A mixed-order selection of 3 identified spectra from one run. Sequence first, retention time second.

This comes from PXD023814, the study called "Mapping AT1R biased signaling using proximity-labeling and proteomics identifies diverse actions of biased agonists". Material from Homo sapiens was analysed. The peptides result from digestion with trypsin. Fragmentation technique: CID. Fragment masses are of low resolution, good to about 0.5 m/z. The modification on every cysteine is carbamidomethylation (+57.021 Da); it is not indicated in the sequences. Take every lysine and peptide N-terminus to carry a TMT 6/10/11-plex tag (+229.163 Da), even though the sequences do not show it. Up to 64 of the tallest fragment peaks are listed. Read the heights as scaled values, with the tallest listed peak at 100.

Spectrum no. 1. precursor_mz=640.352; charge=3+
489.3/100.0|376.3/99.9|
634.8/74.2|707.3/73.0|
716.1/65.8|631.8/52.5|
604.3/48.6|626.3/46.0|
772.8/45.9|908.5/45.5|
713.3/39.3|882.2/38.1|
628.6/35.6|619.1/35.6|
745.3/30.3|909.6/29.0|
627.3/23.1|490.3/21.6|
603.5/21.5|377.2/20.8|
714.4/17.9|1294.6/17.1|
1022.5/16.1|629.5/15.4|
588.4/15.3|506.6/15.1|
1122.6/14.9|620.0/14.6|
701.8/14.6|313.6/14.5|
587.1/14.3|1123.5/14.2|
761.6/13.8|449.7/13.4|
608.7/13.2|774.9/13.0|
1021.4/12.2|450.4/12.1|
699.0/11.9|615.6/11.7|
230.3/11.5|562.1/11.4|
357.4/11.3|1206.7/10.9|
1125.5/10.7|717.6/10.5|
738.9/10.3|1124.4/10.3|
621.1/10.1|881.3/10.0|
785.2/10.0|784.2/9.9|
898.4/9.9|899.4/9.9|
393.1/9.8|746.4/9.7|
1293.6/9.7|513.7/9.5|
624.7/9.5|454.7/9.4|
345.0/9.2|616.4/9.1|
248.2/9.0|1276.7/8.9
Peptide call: ENNTGYINASHIK
P(correct): 99%
Ion assignments: 489.3 is y2, 376.3 is y1, 707.3 is b11-H2O²⁺ or b11-NH3²⁺, 716.1 is b11²⁺, 604.3 is b9²⁺, 626.3 is y3, 772.8 is b12²⁺, 908.5 is b6, 713.3 is y4, 745.3 is b5, 909.6 is b6 isotope, 627.3 is y3 isotope, 490.3 is y2 isotope, 377.2 is y1 isotope, 714.4 is y4 isotope, 506.6 is y7²⁺, 313.6 is y3²⁺, 449.7 is y6²⁺, 1021.4 is b7, 357.4 is y4²⁺, 1206.7 is b9, 898.4 is y6, 746.4 is b5 isotope, 1293.6 is b10, 454.7 is b6²⁺
Elution time: 14.7 minutes

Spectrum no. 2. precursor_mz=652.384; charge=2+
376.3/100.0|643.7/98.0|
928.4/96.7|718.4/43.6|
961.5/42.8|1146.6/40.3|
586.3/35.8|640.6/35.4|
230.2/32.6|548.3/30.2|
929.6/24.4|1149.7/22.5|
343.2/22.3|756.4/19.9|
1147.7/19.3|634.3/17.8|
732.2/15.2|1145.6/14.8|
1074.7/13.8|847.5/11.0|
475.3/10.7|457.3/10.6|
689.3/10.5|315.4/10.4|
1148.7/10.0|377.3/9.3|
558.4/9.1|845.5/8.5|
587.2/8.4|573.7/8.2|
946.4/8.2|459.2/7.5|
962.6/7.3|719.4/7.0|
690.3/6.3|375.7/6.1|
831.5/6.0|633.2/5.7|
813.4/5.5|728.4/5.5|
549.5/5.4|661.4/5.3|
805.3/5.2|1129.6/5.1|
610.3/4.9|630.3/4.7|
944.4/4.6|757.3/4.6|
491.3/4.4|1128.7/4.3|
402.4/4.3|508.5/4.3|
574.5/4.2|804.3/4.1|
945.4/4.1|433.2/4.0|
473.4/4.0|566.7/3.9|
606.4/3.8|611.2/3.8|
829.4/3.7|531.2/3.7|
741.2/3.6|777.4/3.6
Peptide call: INEGIGDK
P(correct): 99%
Ion assignments: 376.3 is y1, 643.7 is parent-H2O²⁺, 928.4 is b7, 718.4 is y5, 961.5 is y7, 586.3 is b3, 548.3 is y3, 929.6 is b7 isotope, 343.2 is b1, 756.4 is b5, 847.5 is y6, 457.3 is b2, 315.4 is a1, 377.3 is y1 isotope, 558.4 is a3, 587.2 is b3 isotope, 962.6 is y7 isotope, 719.4 is y5 isotope, 813.4 is b6, 728.4 is a5, 549.5 is y3 isotope, 661.4 is y4, 944.4 is y7-NH3, 757.3 is b5 isotope, 491.3 is y2, 473.4 is y2-H2O, 829.4 is y6-H2O, 531.2 is y3-NH3
Elution time: 15.3 minutes

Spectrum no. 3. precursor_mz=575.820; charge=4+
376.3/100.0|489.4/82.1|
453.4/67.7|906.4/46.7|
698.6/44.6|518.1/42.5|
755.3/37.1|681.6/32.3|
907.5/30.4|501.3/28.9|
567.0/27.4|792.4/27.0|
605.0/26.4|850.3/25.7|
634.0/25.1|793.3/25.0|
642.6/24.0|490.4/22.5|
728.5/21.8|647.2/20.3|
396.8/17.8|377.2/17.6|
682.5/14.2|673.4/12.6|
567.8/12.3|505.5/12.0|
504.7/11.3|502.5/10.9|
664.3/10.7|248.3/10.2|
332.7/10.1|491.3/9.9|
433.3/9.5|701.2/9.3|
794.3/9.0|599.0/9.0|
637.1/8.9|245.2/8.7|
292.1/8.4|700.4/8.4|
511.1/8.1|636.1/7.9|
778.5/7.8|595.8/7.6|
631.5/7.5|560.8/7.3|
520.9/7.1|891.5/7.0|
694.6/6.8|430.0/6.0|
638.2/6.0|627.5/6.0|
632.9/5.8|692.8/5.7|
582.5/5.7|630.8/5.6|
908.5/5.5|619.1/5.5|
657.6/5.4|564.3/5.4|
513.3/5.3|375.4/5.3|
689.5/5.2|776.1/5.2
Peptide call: SAIYQLEEEYENLLK
P(correct): 90%
Ion assignments: 376.3 is y1, 489.4 is y2, 453.4 is b6²⁺, 906.4 is b13²⁺, 698.6 is y9²⁺, 518.1 is b7²⁺, 755.3 is y10²⁺, 501.3 is b3, 792.4 is b5, 850.3 is b12²⁺, 634.0 is y8²⁺, 490.4 is y2 isotope, 728.5 is b10²⁺, 647.2 is b9²⁺, 377.2 is y1 isotope, 502.5 is b3 isotope, 664.3 is b4, 245.2 is y2²⁺, 582.5 is b8²⁺
Elution time: 82.7 minutes